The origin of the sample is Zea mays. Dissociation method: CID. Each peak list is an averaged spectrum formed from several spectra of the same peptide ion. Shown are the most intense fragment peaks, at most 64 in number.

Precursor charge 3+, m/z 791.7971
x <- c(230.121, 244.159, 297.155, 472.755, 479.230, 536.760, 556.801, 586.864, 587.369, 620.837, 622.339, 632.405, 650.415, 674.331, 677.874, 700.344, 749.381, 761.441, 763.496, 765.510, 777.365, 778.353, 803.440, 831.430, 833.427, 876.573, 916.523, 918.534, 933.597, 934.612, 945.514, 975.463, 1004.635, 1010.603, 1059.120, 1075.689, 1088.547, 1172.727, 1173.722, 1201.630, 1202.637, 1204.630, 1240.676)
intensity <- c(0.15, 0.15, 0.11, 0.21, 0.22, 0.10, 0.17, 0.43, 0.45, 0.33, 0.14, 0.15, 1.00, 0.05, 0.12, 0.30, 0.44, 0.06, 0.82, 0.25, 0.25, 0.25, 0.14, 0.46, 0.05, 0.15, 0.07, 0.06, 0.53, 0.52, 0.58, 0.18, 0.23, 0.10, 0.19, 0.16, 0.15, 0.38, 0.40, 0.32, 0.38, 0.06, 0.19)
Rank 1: WAPPPPMPTLLPAAGLLPLPVPK
Probability: 99%
Modifications: none | Elemental formula: C117H185N25O25S | Theoretical neutral mass: 2372.3694 Da | Share of listed intensity explained: 60% | Cleavages seen: 10 of 22 | Order not fixed by the main ion series: W1-M7, P8-T9, P12-A13, P18-V21, P22-K23
Peak assignments: 244.159 y2, 297.155 internal PAAG, 586.864 y12++, 587.369 y12++ iso1, 650.415 y6, 749.381 a7, 763.496 y7, 777.365 b7, 876.573 y8, 933.597 y9, 934.612 y9 iso1, 975.463 b9, 1004.635 y10, 1088.547 b10, 1172.727 y12, 1173.722 y12 iso1, 1201.630 b11, 1202.637 b11 iso1